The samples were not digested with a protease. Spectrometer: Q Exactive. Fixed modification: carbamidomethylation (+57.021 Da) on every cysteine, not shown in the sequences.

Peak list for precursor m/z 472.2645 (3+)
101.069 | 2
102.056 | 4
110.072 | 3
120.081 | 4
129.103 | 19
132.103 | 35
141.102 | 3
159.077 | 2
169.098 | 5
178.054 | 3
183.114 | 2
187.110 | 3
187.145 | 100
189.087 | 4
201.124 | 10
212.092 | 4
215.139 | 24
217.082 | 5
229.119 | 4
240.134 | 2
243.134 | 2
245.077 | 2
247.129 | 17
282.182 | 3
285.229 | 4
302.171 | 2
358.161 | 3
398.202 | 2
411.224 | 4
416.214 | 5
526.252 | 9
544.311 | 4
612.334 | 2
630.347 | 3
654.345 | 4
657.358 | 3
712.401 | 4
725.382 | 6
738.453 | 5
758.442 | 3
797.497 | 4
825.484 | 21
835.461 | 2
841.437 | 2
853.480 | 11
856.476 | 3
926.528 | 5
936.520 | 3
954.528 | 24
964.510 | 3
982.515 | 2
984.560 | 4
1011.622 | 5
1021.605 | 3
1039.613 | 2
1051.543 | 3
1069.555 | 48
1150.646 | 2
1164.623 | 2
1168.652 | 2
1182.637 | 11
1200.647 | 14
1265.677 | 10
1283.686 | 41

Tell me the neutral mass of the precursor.
1413.772 Da, which is the difference m/z − 1.00728 multiplied by 3.

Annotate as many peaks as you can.
y1	132.103
y2	247.129
y8	856.476
y9	984.560
y11	1200.647
b2	215.139
b3	302.171
b6	630.347
b7	758.442
b9	926.528
b10	1039.613
b11	1168.652
b12	1283.686
y2-H2O	229.119
y3-H2O	358.161
y11-H2O	1182.637
b6-H2O	612.334
b10-H2O	1021.605
b11-H2O	1150.646
b12-H2O	1265.677
a2	187.145
a10	1011.622
int. PA-CO	141.102
int. PA	169.098
int. LS-H2O	183.114
int. SE-CO	189.087
int. LS	201.124
int. SE	217.082
int. LE	243.134
int. ED	245.077
int. PAL	282.182
int. PALE	411.224
int. SEKA	416.214
int. PALED	526.252
imm E	102.056

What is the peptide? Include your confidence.
* TLSEKAKPALEDL (0.99)

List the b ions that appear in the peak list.
b2, b3, b6, b7, b9, b10, b11 and b12.

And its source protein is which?
Apolipoprotein A-I (APOA1, P02647), residues 226 to 238.

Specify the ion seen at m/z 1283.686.
Ion: b12. m/z: 1283.686. Corresponds to the first 12 residues (TLSEKAKPALED), charge 1+.